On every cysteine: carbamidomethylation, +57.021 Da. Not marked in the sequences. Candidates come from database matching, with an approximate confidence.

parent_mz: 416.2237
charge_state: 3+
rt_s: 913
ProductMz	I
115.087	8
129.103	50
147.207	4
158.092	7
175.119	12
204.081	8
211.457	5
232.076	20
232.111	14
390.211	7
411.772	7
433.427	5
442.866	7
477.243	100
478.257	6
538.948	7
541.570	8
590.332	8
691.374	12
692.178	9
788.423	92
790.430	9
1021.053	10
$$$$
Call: ACVKPTISQSR
Match probability: 99%
Mods: only the fixed ones
Calculated mass: 1245.6500 Da
Error: -0.5 ppm
Bond coverage: 7 of 10
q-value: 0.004
Protein match: Carbohydrate binding domain cbm49 protein (ACA1_379140, L8GT02)
Position in protein: 22-32
Species: Acanthamoeba castellanii
Measured neutral mass: 1245.649 Da
Specificity: one end was not made by the enzyme
Residues whose order the peaks leave open: A1-C2, V3-K4, Q9-S10
Fragment matches:
m/z 175.119: y1
m/z 390.211: y3
m/z 477.243: y4
m/z 590.332: y5
m/z 691.374: y6
m/z 788.423: y7
m/z 232.076: b2
m/z 158.092: y1-NH3
m/z 204.081: a2

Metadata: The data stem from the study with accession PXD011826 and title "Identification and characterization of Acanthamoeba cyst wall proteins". Organism of origin: Acanthamoeba castellanii str. Neff. The sample: strain: Neff; material: purified mature cyst walls. Cleaved with trypsin.